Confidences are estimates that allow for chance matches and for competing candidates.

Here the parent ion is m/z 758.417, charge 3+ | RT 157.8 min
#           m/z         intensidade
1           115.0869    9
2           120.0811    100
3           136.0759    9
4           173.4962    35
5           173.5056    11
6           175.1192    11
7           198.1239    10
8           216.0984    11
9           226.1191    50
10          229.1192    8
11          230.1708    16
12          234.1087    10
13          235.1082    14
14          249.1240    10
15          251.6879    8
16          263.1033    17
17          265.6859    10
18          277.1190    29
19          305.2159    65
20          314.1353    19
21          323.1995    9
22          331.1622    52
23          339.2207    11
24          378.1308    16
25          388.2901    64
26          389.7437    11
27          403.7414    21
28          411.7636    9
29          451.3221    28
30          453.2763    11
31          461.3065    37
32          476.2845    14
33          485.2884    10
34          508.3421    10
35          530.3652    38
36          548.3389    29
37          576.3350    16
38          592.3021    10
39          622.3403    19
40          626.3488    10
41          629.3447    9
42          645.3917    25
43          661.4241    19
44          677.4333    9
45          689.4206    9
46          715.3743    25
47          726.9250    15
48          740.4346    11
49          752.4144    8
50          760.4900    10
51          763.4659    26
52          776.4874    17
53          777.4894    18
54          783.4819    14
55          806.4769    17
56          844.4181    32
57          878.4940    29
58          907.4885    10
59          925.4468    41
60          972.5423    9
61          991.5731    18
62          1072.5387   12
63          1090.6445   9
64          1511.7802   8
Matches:
  FDDPK[TMTpro]FEVIDK[TMTpro]PQS (prob. 0.99)
Mods: a TMTpro tag on K5 and a TMTpro tag on K11; Molecular formula: C92[13C]14H163N19[15N]4O31; Calculated monoisotopic mass: 2272.2236 Da; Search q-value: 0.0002; Protein: ATP synthase peripheral stalk subunit F6, mitochondrial (Atp5pf, P97450); Protein positions: 95-108; Taxon: Mus musculus; Precursor neutral mass: 2272.229 Da; Residues the ladder does not order: F1-D2, P4-K5, F6-E7, Q13-S14
Assigned peaks:
- 120.0811: immonium F
- 216.0984: y2-18
- 234.1087: y2
- 235.1082: a2
- 263.1033: b2
- 305.2159: cleaved tag
- 314.1353: y3-17
- 331.1622: y3
- 378.1308: b3
- 592.3021: b7(2+)
- 645.3917: internal DPK[TMTpro]
- 661.4241: internal IDK[TMTpro]
- 677.4333: internal PK[TMTpro]F
- 752.4144: precursor-18(3+)
- 760.4900: internal VIDK[TMTpro]
- 763.4659: y4
- 806.4769: internal PK[TMTpro]FE
- 878.4940: y5
- 907.4885: b5
- 991.5731: y6
- 1090.6445: y7

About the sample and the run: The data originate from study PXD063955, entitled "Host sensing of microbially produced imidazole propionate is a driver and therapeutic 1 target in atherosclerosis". Taxon: Mus musculus. Cleaved with trypsin. Spectra were acquired by HCD fragmentation; the instrument was Orbitrap Fusion.